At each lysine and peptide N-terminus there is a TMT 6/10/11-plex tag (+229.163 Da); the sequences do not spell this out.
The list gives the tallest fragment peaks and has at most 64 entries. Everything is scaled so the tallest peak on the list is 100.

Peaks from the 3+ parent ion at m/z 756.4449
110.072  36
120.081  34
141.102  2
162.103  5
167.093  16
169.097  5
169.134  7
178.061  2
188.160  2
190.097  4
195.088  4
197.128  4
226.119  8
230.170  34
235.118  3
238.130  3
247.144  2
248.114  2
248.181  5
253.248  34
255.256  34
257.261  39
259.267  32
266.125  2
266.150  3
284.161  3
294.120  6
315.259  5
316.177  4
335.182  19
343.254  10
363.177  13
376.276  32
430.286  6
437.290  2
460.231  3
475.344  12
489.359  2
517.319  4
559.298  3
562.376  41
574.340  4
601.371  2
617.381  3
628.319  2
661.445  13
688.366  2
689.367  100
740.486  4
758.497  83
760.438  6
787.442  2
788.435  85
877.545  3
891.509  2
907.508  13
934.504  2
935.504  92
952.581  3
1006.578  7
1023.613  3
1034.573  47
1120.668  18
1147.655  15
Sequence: LSSGDVFVIPAGHPVSVK [0.99]
Modified residues: only the fixed ones | Neutral mass: 2266.313 Da | Residues whose order the peaks leave open: G12-H13
Peak annotations:
110.072  36 <immonium H>
120.081  34 <immonium F>
141.102  2 <internal-PA-28>
162.103  5 <n/a>
167.093  16 <internal-GH-28>
169.097  5 <internal-PA>
169.134  7 <internal-PV-28>
178.061  2 <n/a>
188.160  2 <n/a>
190.097  4 <n/a>
195.088  4 <internal-GH>
197.128  4 <internal-PV>
226.119  8 <internal-PAG>
230.170  34 <whole tag>
235.118  3 <internal-HP>
238.130  3 <n/a>
247.144  2 <internal-VF>
248.114  2 <n/a>
248.181  5 <n/a>
253.248  34 <n/a>
255.256  34 <n/a>
257.261  39 <n/a>
259.267  32 <n/a>
266.125  2 <internal-AGH>
266.150  3 <internal-PVS-18>
284.161  3 <internal-PVS>
294.120  6 <n/a>
315.259  5 <a1>
316.177  4 <n/a>
335.182  19 <n/a>
343.254  10 <b1>
363.177  13 <internal-PAGH>
376.276  32 <y1>
430.286  6 <b2>
437.290  2 <n/a>
460.231  3 <internal-PAGHP>
475.344  12 <y2>
489.359  2 <n/a>
517.319  4 <b3>
559.298  3 <internal-PAGHPV>
562.376  41 <y3>
574.340  4 <b4>
601.371  2 <n/a>
617.381  3 <y10^2>
628.319  2 <n/a>
661.445  13 <y4>
688.366  2 <n/a>
689.367  100 <b5>
740.486  4 <y5-18>
758.497  83 <y5>
760.438  6 <a6>
787.442  2 <n/a>
788.435  85 <b6>
877.545  3 <y6-18>
891.509  2 <n/a>
907.508  13 <a7>
934.504  2 <n/a>
935.504  92 <b7>
952.581  3 <y7>
1006.578  7 <a8>
1023.613  3 <y8>
1034.573  47 <b8>
1120.668  18 <y9>
1147.655  15 <b9>

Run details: The sample derives from Lathyrus oleraceus subsp. oleraceus. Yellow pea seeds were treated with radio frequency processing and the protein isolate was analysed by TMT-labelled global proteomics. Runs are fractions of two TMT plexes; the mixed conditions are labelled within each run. Experimental condition: material: seed protein isolate. Digestion: trypsin. Instrument = Q Exactive.